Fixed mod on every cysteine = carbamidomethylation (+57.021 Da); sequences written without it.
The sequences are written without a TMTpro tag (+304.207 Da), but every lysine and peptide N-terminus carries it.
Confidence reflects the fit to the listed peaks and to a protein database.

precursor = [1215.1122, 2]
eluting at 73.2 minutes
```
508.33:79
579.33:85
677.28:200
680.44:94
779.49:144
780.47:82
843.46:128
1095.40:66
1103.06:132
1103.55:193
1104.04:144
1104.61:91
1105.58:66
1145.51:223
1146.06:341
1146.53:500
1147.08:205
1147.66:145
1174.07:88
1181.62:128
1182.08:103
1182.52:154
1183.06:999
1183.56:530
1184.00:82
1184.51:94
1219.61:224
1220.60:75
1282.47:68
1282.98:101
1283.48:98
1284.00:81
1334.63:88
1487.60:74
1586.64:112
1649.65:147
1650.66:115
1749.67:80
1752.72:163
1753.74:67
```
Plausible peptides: {"GEADAM[Oxidation]SLDGGYVYTAGK": "high, 99%"}
Modifications: oxidation on M6
Elemental formula: C93[13C]14H167N21[15N]4O36S
Precursor mass error: +0.9 ppm
Share of listed intensity explained: 30%
Backbone bonds with an ion: 9 of 17
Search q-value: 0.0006
Measured neutral mass: 2428.210 Da
Fragment assignments: 508.33 -> y2; 579.33 -> y3; 677.28 -> b4; 680.44 -> y4; 843.46 -> y5; 1095.40 -> b8; 1105.58 -> y7; 1145.51 -> y8-NH3; 1182.52 -> a9; 1219.61 -> y9; 1220.60 -> y9 iso1; 1334.63 -> y10; 1487.60 -> b12; 1586.64 -> b13; 1749.67 -> b14; 1752.72 -> y14; 1753.74 -> y14 iso1

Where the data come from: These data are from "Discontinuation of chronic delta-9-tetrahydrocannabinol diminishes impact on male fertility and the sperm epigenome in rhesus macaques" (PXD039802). Organism: Macaca mulatta. Experimental condition: run type: fraction series; material: seminal fluid; mixed conditions: pre-THC, moderate THC, heavy THC and post-discontinuation samples plus pooled reference. Proteolysis: trypsin. Analysis was carried out on Orbitrap Fusion. Fragment masses are of low resolution, good to about 0.5 m/z.